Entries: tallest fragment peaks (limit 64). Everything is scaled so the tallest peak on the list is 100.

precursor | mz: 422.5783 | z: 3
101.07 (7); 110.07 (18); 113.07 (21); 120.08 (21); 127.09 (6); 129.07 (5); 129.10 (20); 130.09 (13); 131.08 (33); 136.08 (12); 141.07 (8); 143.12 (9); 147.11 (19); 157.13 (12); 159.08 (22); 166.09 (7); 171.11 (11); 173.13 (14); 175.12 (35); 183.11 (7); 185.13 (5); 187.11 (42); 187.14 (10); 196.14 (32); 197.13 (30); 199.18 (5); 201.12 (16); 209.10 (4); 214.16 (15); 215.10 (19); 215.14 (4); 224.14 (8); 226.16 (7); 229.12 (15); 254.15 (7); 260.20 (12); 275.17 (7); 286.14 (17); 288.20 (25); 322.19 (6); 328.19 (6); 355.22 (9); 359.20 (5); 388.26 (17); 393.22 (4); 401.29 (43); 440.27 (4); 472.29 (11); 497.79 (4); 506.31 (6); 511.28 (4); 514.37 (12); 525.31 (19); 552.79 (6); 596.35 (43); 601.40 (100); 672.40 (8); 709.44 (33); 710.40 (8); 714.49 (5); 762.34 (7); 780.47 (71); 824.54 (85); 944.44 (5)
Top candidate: GTLDVALAHLGAK
Confidence: 0.99
Next best: n/a
Mods: none; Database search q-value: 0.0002; Source protein: Thiamine-monophosphate kinase (thiL, A0A7H8UL43); Location: 277-289; Organism: Enterobacter cloacae; Order taken from the database: G1-T2, G11-A12
Fragment annotation: 147.11 = y1; 275.17 = y3; 388.26 = y4; 525.31 = y5; 596.35 = y6; 709.44 = y7; 355.22 = y7²⁺; 780.47 = y8; 440.27 = y9²⁺; 497.79 = y10²⁺; 159.08 = b2; 129.10 = y1-H2O; 130.09 = y1-NH3; 201.12 = y2-NH3; 141.07 = b2-H2O; 254.15 = b3-H2O; 131.08 = a2; 286.14 = internal DVA; 322.19 = internal LAH; 328.19 = internal LDV; 393.22 = internal ALAH; 110.07 = imm H

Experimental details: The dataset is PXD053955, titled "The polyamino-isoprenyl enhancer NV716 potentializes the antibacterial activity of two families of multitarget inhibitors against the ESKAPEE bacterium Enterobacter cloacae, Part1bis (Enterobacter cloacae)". In terms of species, the sample is from Enterobacter cloacae. Sample details: strain: ATCC 23355; material: cell lysate; extract: streptavidin enrichment of click-labelled proteins. Proteins were subjected to digestion with trypsin. MS used: Q Exactive Plus. The peak lists were processed by MaxQuant, which moves fragments of known charge to their 1+ m/z.